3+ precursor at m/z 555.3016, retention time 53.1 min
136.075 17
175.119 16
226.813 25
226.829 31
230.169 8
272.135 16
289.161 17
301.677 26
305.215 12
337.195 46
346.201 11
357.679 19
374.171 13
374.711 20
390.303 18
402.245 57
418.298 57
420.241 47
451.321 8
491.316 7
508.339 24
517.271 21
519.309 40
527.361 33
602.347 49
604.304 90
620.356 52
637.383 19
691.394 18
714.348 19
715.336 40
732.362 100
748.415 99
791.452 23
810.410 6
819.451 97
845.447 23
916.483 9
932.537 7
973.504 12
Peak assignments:
- y1 +R, 175.119
- y2 +N, 289.161
- y3 +I, 402.245
- y4 +D, 517.271
- y5 +S, 604.304
- y6 +Q, 732.362
- y7 +I, 845.447
- y8 +A, 916.483
- y9 +G, 973.504
- b1 +[TMTpro]-D, 420.241
- b2 +V, 519.309
- b3 +T, 620.356
- b4 +A, 691.394
- b5 +G, 748.415
- b6 +A, 819.451
- b7 +I, 932.537
- y2-17, 272.135
- y6-18, 714.348
- y6-17, 715.336
- y6-18^2, 357.679
- b3-18, 602.347
- a2, 491.316
- a6, 791.452
- tag ion, 305.215
Likeliest peptide: [TMTpro]-DVTAGAIQSDINR (0.99)
Mods: a TMTpro tag on the N-terminus; Calculated mass: 1662.8862 Da; Mass error: -1.9 ppm; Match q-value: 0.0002; Precursor neutral mass: 1662.883 Da; Residues the ladder does not order: none

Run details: Proteolysis: trypsin. Measurements were performed with Orbitrap Fusion Lumos as the instrument.